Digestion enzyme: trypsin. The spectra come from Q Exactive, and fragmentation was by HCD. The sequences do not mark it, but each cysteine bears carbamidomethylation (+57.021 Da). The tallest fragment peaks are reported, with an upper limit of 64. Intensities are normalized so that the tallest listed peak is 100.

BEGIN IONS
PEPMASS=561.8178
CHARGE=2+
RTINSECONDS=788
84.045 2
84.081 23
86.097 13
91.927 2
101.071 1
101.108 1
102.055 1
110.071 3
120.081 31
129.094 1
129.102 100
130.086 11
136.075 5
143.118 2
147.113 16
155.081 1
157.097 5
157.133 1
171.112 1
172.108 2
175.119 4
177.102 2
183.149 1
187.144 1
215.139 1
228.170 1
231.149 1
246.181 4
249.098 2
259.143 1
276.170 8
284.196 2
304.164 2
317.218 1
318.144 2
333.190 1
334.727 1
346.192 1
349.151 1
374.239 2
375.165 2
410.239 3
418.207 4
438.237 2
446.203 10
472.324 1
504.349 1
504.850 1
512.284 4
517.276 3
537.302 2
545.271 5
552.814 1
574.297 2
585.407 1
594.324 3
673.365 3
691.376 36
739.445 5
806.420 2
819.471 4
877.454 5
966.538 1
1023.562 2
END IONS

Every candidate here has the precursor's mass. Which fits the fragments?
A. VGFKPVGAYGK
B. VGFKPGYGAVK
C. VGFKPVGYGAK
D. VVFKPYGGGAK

Option B: VGFKPGYGAVK.

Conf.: 0.99
Peak labels: y(1)+ at 147.113; y(2)+ at 246.181; y(3)+ at 317.218; y(4)+ at 374.239; y(5)+ at 537.302; y(6)+ at 594.324; y(7)+ at 691.376; y(7)++ at 346.192; y(8)+ at 819.471; y(8)++ at 410.239; y(9)+ at 966.538; y(10)+ at 1023.562; y(10)++ at 512.284; b(2)+ at 157.097; b(3)+ at 304.164; b(8)+ at 806.420; b(9)+ at 877.454; y(1)-NH3+ at 130.086; y(2)-H2O+ at 228.170; a(2)+ at 129.102; a(3)+ at 276.170; parent-H2O++ at 552.814; int. AV-CO at 143.118; int. PG at 155.081; int. AV at 171.112; int. PGY at 318.144; int. GFK at 333.190; int. GYGA at 349.151; int. PGYG at 375.165; int. PGYGA at 446.203; int. PGYGAV at 545.271; K-NH3 immonium at 84.081; K immonium at 101.108; F immonium at 120.081; Y immonium at 136.075